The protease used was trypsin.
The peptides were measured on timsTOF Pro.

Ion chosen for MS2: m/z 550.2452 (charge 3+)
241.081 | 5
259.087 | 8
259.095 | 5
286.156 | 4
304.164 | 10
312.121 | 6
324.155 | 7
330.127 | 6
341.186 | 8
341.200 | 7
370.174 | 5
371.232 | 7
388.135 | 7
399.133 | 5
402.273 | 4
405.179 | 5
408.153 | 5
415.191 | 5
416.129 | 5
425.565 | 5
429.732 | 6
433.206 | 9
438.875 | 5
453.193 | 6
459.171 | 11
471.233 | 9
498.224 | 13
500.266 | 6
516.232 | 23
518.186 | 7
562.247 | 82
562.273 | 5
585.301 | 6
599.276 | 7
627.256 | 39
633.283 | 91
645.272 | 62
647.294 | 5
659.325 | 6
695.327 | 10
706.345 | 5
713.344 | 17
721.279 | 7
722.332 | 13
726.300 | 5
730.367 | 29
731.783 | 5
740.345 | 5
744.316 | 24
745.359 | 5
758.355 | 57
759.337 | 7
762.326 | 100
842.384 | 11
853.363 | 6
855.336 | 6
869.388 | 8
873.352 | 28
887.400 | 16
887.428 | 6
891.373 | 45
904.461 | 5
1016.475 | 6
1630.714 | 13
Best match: KEEEELEEAEEER
Est. probability: 98%
Not ruled out: none close
Chemical formula: C66H105N17O32
Calculated monoisotopic mass: 1647.7112 Da
Mass error: +1.6 ppm
Backbone bonds with an ion: 8 of 12
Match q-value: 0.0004
Measured neutral mass: 1647.714 Da
Residues whose order the peaks leave open: K1-E4, E12-R13
Fragment ions: internal EE-H2O = 241.08, internal EE = 259.10, y2-H2O = 286.16, y2 = 304.16, internal EEE = 388.14, y3-H2O = 415.19, y3 = 433.21, internal EEAE = 459.17, b4-H2O = 498.22, b4 = 516.23, y4 = 562.25, b5-H2O = 627.26, y5 = 633.28, b5 = 645.27, a6 = 730.37, b6-H2O = 740.35, y6-H2O = 744.32, b6 = 758.36, y6 = 762.33, b7-H2O = 869.39, y7-H2O = 873.35, b7 = 887.40, y7 = 891.37